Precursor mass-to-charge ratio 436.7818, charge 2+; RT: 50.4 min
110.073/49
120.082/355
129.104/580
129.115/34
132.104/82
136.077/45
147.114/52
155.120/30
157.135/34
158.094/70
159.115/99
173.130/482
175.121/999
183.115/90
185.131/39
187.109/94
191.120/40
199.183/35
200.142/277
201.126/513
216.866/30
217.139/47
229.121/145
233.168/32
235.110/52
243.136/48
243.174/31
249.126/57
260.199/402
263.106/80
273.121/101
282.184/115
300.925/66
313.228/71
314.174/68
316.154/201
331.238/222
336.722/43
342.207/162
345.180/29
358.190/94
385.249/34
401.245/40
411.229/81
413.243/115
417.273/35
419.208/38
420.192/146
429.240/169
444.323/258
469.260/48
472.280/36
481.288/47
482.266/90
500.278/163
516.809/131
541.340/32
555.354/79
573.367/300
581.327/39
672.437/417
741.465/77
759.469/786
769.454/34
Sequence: ISVELAKI (0.99)
PTMs: none
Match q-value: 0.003
Observed mass: 871.549 Da
Annotation:
110.073/49 none
120.082/355 none
129.104/580 none
129.115/34 none
132.104/82 y1
136.077/45 none
147.114/52 none
155.120/30 none
157.135/34 int(LA-CO)
158.094/70 none
159.115/99 int(SV-CO)
173.130/482 a2
175.121/999 none
183.115/90 b2-H2O
185.131/39 int(LA)
187.109/94 int(SV)
191.120/40 none
199.183/35 none
200.142/277 int(AK)
201.126/513 b2
216.866/30 none
217.139/47 none
229.121/145 int(VE)
233.168/32 none
235.110/52 none
243.136/48 int(EL)
243.174/31 y2-NH3
249.126/57 none
260.199/402 y2
263.106/80 none
273.121/101 none
282.184/115 b3-H2O
300.925/66 none
313.228/71 y3-H2O
314.174/68 int(ELA)
316.154/201 int(SVE)
331.238/222 y3
336.722/43 y6^2
342.207/162 int(VEL)
345.180/29 none
358.190/94 none
385.249/34 none
401.245/40 a4
411.229/81 b4-H2O
413.243/115 int(VELA)
417.273/35 none
419.208/38 none
420.192/146 none
429.240/169 b4
444.323/258 y4
469.260/48 none
472.280/36 none
481.288/47 none
482.266/90 none
500.278/163 none
516.809/131 none
541.340/32 none
555.354/79 y5-H2O
573.367/300 y5
581.327/39 none
672.437/417 y6
741.465/77 b7
759.469/786 y7
769.454/34 none

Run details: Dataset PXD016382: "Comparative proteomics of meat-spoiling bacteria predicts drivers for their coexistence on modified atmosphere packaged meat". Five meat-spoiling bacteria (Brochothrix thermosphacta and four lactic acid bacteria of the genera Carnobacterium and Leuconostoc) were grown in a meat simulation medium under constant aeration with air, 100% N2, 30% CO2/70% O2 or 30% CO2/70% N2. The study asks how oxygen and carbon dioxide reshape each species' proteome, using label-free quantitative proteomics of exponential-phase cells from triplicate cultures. The sample: material: bacterial cells; medium: meat simulation medium; time: exponential growth phase. The proteins were cleaved with trypsin. The spectra come from Q Exactive HF-X, and fragmentation was by HCD.